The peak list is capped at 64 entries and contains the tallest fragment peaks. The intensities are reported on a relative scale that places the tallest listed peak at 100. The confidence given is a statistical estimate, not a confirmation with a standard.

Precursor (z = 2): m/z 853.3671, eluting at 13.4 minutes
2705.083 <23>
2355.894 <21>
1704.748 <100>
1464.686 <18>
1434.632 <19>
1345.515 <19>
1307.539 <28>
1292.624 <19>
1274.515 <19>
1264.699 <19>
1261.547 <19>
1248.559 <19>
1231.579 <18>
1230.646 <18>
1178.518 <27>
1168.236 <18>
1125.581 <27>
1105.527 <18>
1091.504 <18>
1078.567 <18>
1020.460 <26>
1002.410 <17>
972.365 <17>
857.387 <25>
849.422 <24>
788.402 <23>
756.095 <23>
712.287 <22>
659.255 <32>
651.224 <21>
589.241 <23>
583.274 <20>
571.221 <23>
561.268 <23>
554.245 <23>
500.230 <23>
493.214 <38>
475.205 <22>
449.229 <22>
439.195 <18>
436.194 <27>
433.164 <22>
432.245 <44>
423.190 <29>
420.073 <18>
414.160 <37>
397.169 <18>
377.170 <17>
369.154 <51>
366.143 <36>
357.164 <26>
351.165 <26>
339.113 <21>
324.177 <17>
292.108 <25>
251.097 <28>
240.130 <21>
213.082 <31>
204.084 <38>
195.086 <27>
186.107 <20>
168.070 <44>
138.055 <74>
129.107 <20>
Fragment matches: 432.245 -> y(4) | 561.268 -> y(5) | 1020.460 -> y(9) | 1091.504 -> y(10) | 1178.518 -> y(11) | 414.160 -> b(4) | 1274.515 -> b(12) | 1002.410 -> y(9)-H2O
Match: NPDSNSANCLEEKGPM
Confidence: highly likely, 90%
Mods: none
Explained intensity: 13%
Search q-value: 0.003
Species: Homo sapiens
Precursor neutral mass: 1704.720 Da
Residues whose order the peaks leave open: N1-S4, N8-E11, K13-M16

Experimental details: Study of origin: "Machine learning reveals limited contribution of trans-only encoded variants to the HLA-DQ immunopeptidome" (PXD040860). The sample was obtained from Homo sapiens. Conditions of this sample: run type: fraction series; strain: IHW09013; material: HLA-homozygous B lymphoblastoid cells; medium: RPMI with 15% fetal bovine serum and sodium pyruvate; extract: HLA-DQ-bound peptides (SPVL3 antibody affinity eluate); fraction: RP-HPLC fraction 18. Peptides analyzed as is, no protease digest. Mass spectrometer used: TripleTOF 5600.